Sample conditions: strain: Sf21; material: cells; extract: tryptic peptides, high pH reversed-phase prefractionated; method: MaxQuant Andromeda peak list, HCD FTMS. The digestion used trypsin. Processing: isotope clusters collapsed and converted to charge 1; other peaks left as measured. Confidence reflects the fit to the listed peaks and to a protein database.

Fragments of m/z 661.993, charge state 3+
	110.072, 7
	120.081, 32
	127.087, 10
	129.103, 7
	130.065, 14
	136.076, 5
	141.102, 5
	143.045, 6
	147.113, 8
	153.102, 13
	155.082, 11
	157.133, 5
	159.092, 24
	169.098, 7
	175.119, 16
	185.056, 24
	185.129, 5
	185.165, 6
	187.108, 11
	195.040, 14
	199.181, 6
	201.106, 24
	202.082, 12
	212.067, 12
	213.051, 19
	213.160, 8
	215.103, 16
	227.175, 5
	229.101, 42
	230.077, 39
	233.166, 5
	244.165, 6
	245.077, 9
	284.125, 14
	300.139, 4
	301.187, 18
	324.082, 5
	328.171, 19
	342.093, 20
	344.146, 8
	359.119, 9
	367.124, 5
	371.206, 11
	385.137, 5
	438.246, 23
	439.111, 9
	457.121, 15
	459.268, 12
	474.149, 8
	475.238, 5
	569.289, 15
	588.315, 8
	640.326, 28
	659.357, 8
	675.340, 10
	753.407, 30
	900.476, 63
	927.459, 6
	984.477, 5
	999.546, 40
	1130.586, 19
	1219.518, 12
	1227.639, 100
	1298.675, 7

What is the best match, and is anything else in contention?
- DNEDVLAPMVFLAMHGPK, probability 0.99

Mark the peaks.
110.072	imm. H
120.081	imm. F
127.087	internal GP-CO
129.103	y1-H2O
141.102	internal AP-CO
147.113	y1
155.082	internal GP
157.133	internal LA-CO
169.098	internal AP
185.129	internal LA
185.165	internal VL-CO
187.108	internal DV-CO
201.106	internal PM-CO
202.082	a2
212.067	b2-H2O
213.051	b2-NH3
213.160	internal VL
215.103	internal DV
229.101	internal PM
230.077	b2
244.165	y2
245.077	internal ED
300.139	internal APM
301.187	y3
328.171	internal PMV
342.093	b3-NH3
344.146	internal EDV
359.119	b3
438.246	y4
457.121	b4-NH3
474.149	b4
475.238	internal PMVF
569.289	y5
640.326	y6
659.357	internal PMVFLA
753.407	y7
900.476	y8
999.546	y9
1130.586	y10
1227.639	y11
1298.675	y12

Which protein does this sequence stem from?
Proteasome-associated protein ECM29 homolog isoform X1 (LOC118282409, A0A9R0DLS0, Spodoptera frugiperda), residues 1523 to 1540 (other genes whose proteins hold it: 1).